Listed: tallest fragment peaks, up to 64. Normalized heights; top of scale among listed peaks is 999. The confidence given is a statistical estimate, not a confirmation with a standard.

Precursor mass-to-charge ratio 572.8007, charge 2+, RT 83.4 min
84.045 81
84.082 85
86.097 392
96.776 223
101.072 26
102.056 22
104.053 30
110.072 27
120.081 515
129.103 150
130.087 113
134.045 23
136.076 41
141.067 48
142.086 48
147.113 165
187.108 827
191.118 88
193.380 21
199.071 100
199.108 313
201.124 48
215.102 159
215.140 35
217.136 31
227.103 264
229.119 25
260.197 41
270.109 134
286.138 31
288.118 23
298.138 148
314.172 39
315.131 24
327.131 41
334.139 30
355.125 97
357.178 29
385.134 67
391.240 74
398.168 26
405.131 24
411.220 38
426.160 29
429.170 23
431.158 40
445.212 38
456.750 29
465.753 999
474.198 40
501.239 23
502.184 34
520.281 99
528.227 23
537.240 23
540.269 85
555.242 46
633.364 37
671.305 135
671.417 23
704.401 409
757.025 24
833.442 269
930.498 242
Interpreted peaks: y(8)++ = 465.753 | a(2) = 187.108 | y(6) = 704.401 | imm(L/I) = 86.097 | internal PE-CO = 199.108 | y(7) = 833.442 | internal PE = 227.103 | y(8) = 930.498 | y(1) = 147.113 | b(2) = 215.102 | y(1)-H2O = 129.103 | internal PEA = 298.138 | internal PEAIEM = 671.305 | y(1)-NH3 = 130.087 | y(4) = 520.281 | internal PEAIE = 540.269 | imm(K-NH3) = 84.082 | imm(E-H2O) = 84.045 | y(3) = 391.240 | y(2) = 260.197 | internal EAI = 314.172 | internal AIEM = 445.212 | y(5) = 633.364 | imm(M) = 104.053 | y(8)-H2O++ = 456.750 | imm(E) = 102.056
What it could be:
* DVPEAIEMIK: 0.99
Modifications: none; Chemical formula: C50H85N11O17S; Share of listed intensity explained: 71%; Bond coverage: 8 of 9; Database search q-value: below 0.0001; Protein's organism: Bacillus subtilis; Measured neutral mass: 1143.587 Da

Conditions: Species listed for the study: Escherichia coli and Bacillus subtilis subsp. subtilis 6051-HGW. The sample: strain: ATCC 6051; material: cells; medium: Bacillus minimal medium with glucose; treatment: glucose-2-13C labeling; dose: 0% 13C2 glucose (natural abundance). Proteolysis was carried out with trypsin. Note that the data were acquired on Q Exactive Plus with HCD fragmentation.